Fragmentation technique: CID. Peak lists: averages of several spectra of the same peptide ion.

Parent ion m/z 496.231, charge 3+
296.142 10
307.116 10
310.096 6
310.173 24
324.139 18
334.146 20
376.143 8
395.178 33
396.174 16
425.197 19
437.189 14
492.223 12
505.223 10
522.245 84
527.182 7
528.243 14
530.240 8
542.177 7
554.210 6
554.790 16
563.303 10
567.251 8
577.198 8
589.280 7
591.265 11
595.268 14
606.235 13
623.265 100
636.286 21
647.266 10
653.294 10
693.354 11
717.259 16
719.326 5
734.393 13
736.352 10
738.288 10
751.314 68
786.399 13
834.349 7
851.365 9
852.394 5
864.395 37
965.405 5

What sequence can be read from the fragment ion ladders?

The precursor m/z of 496.231 at charge 3+ translates to a neutral mass of 1485.671 Da.

y series, C-terminal residue first, counted from water plus a proton (19.018):
y2 310.173: +291.155 = a mass that would fit K + Y
y3 425.197: +115.024 = tentatively D
y4 522.245: +97.048 = P
y5 636.286: +114.041 = N
y6 751.314: +115.028 = D
y7 864.395: +113.081 = L/I
Last y ion to MH+: 622.28 = residues not identified by this step

b fragments, read from the N-terminus, starting with one proton (1.007):
b2 324.139: +323.132 = a mass that would fit H + W
b3 395.178: +71.039 = A
b4 492.223: +97.045 = P
b5 623.265: +131.042 = M
b6 736.352: +113.087 = L/I
b7 851.365: +115.013 = D
b8 965.405: +114.040 = N

Result: <323.132>APMLDNP<115.024><291.155>, incomplete where a mass is shown. Any L could be I.

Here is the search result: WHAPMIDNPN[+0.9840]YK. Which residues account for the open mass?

323.132 Da is WH, whose residues add up to 323.138.
115.024 Da is N[+0.9840], whose residues add up to 115.027.
291.155 Da is YK, whose residues add up to 291.158.
The peptide's calculated mass is 1485.671 Da.

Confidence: 99%
Peak identities: 296.142 is a2 | 310.173 is y2 | 324.139 is b2 | 376.143 is internal PN[+0.9840]Y | 395.178 is b3 | 425.197 is y3 | 437.189 is internal HAPM | 492.223 is b4 | 505.223 is y4-NH3 | 522.245 is y4 | 595.268 is a5 | 623.265 is b5 | 636.286 is y5 | 736.352 is b6 | 751.314 is y6 | 851.365 is b7 | 864.395 is y7 | 965.405 is b8